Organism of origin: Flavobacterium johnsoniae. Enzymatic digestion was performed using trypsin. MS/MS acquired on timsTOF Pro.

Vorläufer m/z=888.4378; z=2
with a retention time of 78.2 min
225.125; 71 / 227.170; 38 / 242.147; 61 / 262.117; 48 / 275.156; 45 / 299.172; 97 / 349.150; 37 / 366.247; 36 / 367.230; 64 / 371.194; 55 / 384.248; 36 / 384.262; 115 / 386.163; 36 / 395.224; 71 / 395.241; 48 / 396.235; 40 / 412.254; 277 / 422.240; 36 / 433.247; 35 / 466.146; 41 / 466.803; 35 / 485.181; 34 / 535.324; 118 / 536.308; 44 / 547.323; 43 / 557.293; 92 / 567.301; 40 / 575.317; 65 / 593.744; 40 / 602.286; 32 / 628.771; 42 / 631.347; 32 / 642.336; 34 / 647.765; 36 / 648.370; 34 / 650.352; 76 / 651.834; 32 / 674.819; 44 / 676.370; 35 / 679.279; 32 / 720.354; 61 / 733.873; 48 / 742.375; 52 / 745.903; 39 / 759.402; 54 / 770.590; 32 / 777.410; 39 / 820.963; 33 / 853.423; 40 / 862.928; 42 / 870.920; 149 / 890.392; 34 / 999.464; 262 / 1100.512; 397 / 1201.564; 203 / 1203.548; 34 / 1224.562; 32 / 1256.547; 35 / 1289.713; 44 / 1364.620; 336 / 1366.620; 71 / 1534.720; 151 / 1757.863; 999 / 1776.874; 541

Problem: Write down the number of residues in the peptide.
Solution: Length: 15 residues.

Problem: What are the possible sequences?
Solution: QIGIYTTSMMDLFQK (confidence 99%)

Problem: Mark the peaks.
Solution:
- 225.125: b2-NH3
- 242.147: b2
- 299.172: b3
- 384.262: a4
- 395.224: b4-NH3
- 412.254: b4
- 422.240: y3
- 535.324: y4
- 547.323: a5
- 575.317: b5
- 648.370: a6
- 650.352: y5
- 676.370: b6
- 759.402: b7-H2O
- 777.410: b7
- 999.464: y8
- 1100.512: y9
- 1201.564: y10
- 1364.620: y11
- 1534.720: y13

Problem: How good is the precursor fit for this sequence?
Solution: Error -1.3 ppm vs. calculated m/z 888.4390.

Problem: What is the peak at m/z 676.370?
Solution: The peak at m/z 676.370 comes from b6, that is, the first 6 residues (QIGIYT), charge 1+.